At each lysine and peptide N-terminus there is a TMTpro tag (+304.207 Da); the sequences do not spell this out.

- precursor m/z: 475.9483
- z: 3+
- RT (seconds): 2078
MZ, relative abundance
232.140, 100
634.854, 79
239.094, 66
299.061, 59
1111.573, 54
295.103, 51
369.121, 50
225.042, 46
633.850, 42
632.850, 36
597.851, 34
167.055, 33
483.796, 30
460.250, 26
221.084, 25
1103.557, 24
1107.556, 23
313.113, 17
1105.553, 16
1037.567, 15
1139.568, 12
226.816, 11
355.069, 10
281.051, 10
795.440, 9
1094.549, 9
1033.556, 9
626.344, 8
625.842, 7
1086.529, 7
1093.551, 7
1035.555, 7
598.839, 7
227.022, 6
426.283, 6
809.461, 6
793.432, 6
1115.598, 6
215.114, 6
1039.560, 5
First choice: KNDIN(+0.98)GR
Confidence: 90%
Mods: deamidation on N5; Calculated monoisotopic mass: 1424.8233 Da; Bonds covered: 3 of 6; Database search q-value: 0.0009; Neutral mass: 1424.823 Da
Fragment matches:
232.140	y2
460.250	y4
426.283	b2 2+
483.796	b3 2+
597.851	b5 2+
215.114	y2-NH3

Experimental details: Protein digestion was performed with trypsin. The measurements were made on Orbitrap Fusion Lumos.